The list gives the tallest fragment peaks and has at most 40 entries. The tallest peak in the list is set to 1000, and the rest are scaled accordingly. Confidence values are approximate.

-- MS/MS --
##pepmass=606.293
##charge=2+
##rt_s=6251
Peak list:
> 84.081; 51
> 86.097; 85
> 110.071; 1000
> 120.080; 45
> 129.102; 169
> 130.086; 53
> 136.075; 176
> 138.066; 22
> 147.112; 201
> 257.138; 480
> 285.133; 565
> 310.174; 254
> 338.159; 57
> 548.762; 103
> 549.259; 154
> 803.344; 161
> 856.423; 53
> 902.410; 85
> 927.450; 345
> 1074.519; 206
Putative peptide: HFAGFNEVYK
Confidence: 99%
Modifications: none | Molecular formula: C58H78N14O15 | Bond coverage: 6 of 9 | From protein: Endoribonuclease (PP_2247, Q88KP3) | Location: 82-91 | Organism: Pseudomonas putida | Residues whose order the peaks leave open: G4-E7
Peak assignments: 147.112 y1; 310.174 y2; 856.423 y7; 927.450 y8; 1074.519 y9; 285.133 b2; 803.344 b7; 902.410 b8; 129.102 y1-H2O; 130.086 y1-NH3; 338.159 b3-H2O; 257.138 a2; 84.081 immonium K-NH3; 110.071 immonium H; 120.080 immonium F; 136.075 immonium Y

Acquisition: Sample organism: Pseudomonas putida KT2440. Sample details: strain: PaW85 (KT2440 isogenic); material: whole cells; genotype: truA deletion; medium: M9 glucose + casamino acids; time: mid-log phase. Enzyme: trypsin. The peptides were measured on LTQ Orbitrap XL.